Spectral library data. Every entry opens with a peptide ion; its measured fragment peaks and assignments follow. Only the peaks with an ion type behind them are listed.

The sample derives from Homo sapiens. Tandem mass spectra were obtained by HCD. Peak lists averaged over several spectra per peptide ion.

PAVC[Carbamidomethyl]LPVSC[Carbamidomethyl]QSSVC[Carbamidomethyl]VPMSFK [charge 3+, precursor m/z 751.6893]
101.071(5) (immonium Q)
120.081(9) (immonium F)
129.102(4) (y1-H2O)
133.043(12) (immonium C(cam))
141.103(6) (a2)
147.113(5) (y1)
169.098(11) (b2)
169.134(6) (int(PV-CO))
197.129(4) (int(PV))
232.112(7) (int(VC[Carbamidomethyl]-CO))
248.070(10) (int(SC[Carbamidomethyl]))
260.107(9) (int(VC[Carbamidomethyl]))
268.166(14) (b3)
274.123(4) (int(C[Carbamidomethyl]L))
289.098(7) (int(C[Carbamidomethyl]Q))
294.182(7) (y2)
316.134(7) (int(PMS))
376.130(9) (int(SC[Carbamidomethyl]Q))
381.214(15) (y3)
428.197(24) (b4)
463.202(4) (int(PMSF))
470.243(4) (int(VC[Carbamidomethyl]LP))
512.256(4) (y4)
513.288(12) (a5)
541.282(62) (b5)
572.252(10) (int(PVSC[Carbamidomethyl]Q))
591.299(5) (y5-H2O)
609.308(100) (y5)
638.335(9) (b6)
659.283(5) (int(PVSC[Carbamidomethyl]QS))
708.377(16) (y6)
737.403(27) (b7)
806.425(5) (b8-H2O)
824.437(8) (b8)
868.408(44) (y7)
967.478(15) (y8)
1054.509(18) (y9)
1112.524(4) (b10)
1141.541(16) (y10)
1268.581(4) (b12-H2O)
1269.588(5) (b12-H2O isotope)
Confidence in the match: firm, 99%

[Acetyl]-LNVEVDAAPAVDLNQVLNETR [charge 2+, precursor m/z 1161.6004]
128.107(10) (a1)
169.097(4) (int(AP))
175.120(12) (y1)
211.108(6) (int(VE-H2O))
214.119(5) (int(NV))
229.119(14) (int(VE))
242.150(4) (a2)
252.135(31) (b2-H2O)
253.119(8) (b2-NH3)
258.109(4) (int(DAA))
270.146(90) (b2)
276.168(16) (y2)
327.203(3) (int(VLN))
328.187(7) (int(VEV))
341.220(6) (a3)
343.162(6) (int(NVE))
351.204(15) (b3-H2O)
352.188(5) (b3-NH3)
369.214(58) (b3)
383.194(6) (int(PAVD))
405.211(10) (y3)
442.232(4) (int(NVEV))
456.246(5) (int(VLNE))
470.264(7) (a4)
480.247(21) (b4-H2O)
481.228(17) (b4-NH3)
498.257(100) (b4)
519.254(18) (y4)
569.329(3) (a5)
579.315(9) (b5-H2O)
580.298(7) (b5-NH3)
597.326(29) (b5)
632.338(20) (y5)
712.353(7) (b6)
731.406(12) (y6)
734.893(7) (y13^2)
735.395(9) (y13^2 isotope)
783.388(9) (b7)
854.426(4) (b8)
859.466(7) (y7)
973.508(12) (y8)
1086.594(16) (y9)
1201.620(19) (y10)
1300.689(9) (y11)
1451.748(4) (y13-NH3)
1468.779(61) (y13)
1469.779(62) (y13 isotope)
1539.820(17) (y14)
1540.820(18) (y14 isotope)
1725.876(10) (y16)
Confidence in the match: firm, 99%

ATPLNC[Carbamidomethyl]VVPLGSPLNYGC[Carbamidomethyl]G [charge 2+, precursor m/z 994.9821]
133.043(8) (immonium C(cam))
136.076(7) (immonium Y)
183.149(14) (int(PL-CO))
211.145(12) (int(PL))
218.060(19) (y2-H2O)
236.070(28) (y2)
252.135(7) (b3-H2O)
275.081(8) (y3-H2O)
278.113(8) (int(NY))
293.091(15) (y3)
325.187(70) (int(PLN))
355.196(13) (int(PLGS))
374.150(16) (int(NC[Carbamidomethyl]V))
381.122(7) (int(YGC[Carbamidomethyl]))
412.218(6) (int(SPLN))
456.153(14) (y4)
473.218(9) (int(NC[Carbamidomethyl]VV))
479.260(6) (b5-H2O)
485.218(24) (int(PLNC[Carbamidomethyl]))
488.250(11) (int(PLNY))
497.273(7) (b5)
565.334(17) (int(PLGSPL))
570.198(12) (y5)
584.287(39) (int(PLNC[Carbamidomethyl]V))
657.301(7) (b6)
683.355(46) (int(PLNC[Carbamidomethyl]VV))
738.359(15) (b7-H2O)
739.351(14) (b7-NH3)
756.368(22) (b7)
763.307(9) (y7-NH3)
780.334(82) (y7)
837.428(28) (b8-H2O)
855.442(30) (b8)
867.365(7) (y8)
924.384(12) (y9)
1116.514(7) (y11-H2O)
1117.506(13) (y11-NH3)
1134.524(100) (y11)
1209.627(6) (b12)
Confidence in the match: firm, 99%

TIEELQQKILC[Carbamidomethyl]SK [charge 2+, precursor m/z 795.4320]
101.071(3) (immonium Q)
129.102(13) (y1-H2O)
130.086(3) (y1-NH3)
133.043(4) (immonium C(cam))
147.113(9) (y1)
187.144(100) (a2)
215.139(36) (b2)
231.098(4) (int(EE-CO))
234.145(23) (y2)
241.082(4) (int(EE-H2O))
242.150(4) (int(LQ))
243.134(4) (int(IE))
257.125(3) (int(QQ))
259.093(16) (int(EE))
326.171(5) (b3-H2O)
344.182(16) (b3)
354.166(4) (int(IEE-H2O))
372.177(8) (int(IEE))
394.176(34) (y3)
455.212(6) (b4-H2O)
473.225(22) (b4)
507.260(26) (y4)
559.322(7) (y9^2)
568.299(4) (b5-H2O)
586.311(5) (b5)
620.344(17) (y5)
679.363(5) (y11-H2O^2)
688.367(16) (y11^2)
688.869(19) (y11^2 isotope)
714.365(5) (b6)
748.439(14) (y6)
842.428(5) (b7)
859.474(7) (y7-NH3)
876.500(12) (y7)
970.519(3) (b8)
986.545(3) (y8-H2O)
987.535(10) (y8-NH3)
1004.559(15) (y8)
1005.559(15) (y8 isotope)
1083.607(7) (b9)
1084.608(9) (b9 isotope)
1117.642(10) (y9)
1118.647(12) (y9 isotope)
1196.686(4) (b10)
1197.696(5) (b10 isotope)
1246.683(6) (y10)
1247.687(9) (y10 isotope)
1357.720(3) (y11-H2O)
1358.713(5) (y11-H2O isotope)
1375.730(9) (y11)
1376.730(14) (y11 isotope)
Confidence in the match: firm, 99%

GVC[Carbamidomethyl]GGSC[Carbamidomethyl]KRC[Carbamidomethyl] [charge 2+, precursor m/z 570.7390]
129.103(29) (a2)
133.043(25) (immonium C(cam))
157.098(8) (b2)
179.049(2) (y1)
218.059(4) (int(C[Carbamidomethyl]G))
275.081(1) (int(C[Carbamidomethyl]GG))
289.134(2) (a3)
317.129(8) (b3)
335.151(5) (y2)
384.169(2) (y6^2)
412.680(10) (y7^2)
463.245(3) (y3)
481.720(4) (b9^2)
483.689(6) (y8-H2O^2)
484.183(13) (y8-NH3^2)
492.695(100) (y8^2)
542.230(8) (y9^2)
561.735(2) (precursor-H2O^2)
623.278(6) (y4)
693.282(1) (y5-NH3)
710.306(6) (y5)
767.331(15) (y6)
807.329(1) (y7-NH3)
824.352(51) (y7)
967.356(4) (y8-NH3)
984.384(30) (y8)
Confidence in the match: firm, 99%